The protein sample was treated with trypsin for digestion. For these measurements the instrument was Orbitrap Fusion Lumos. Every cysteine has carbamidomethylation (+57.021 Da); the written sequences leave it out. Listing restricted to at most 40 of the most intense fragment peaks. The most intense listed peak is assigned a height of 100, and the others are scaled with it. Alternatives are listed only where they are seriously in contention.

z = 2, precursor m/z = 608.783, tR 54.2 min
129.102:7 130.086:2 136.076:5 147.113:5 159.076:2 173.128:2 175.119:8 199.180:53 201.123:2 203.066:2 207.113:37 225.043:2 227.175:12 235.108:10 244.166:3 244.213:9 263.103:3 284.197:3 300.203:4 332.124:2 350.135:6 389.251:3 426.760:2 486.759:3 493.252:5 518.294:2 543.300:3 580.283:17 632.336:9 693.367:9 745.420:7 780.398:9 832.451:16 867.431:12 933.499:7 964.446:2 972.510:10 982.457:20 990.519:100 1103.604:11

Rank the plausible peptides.
SFDSSISGNFR 0.99

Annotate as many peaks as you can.
mz,ion
175.119,y1
207.113,a2
235.108,b2
332.124,b3-H2O
350.135,b3
493.252,y4
580.283,y5
693.367,y6
780.398,y7
867.431,y8
964.446,y9-H2O
982.457,y9
Probably mixed in: IIGTSLNETLR/2 at m/z 608.85, with b2 227.175, b3 284.197, y3 389.251, y4 518.294, y5 632.336, y6 745.420, y7 832.451, y8 933.499, y9 990.519, y10 1103.604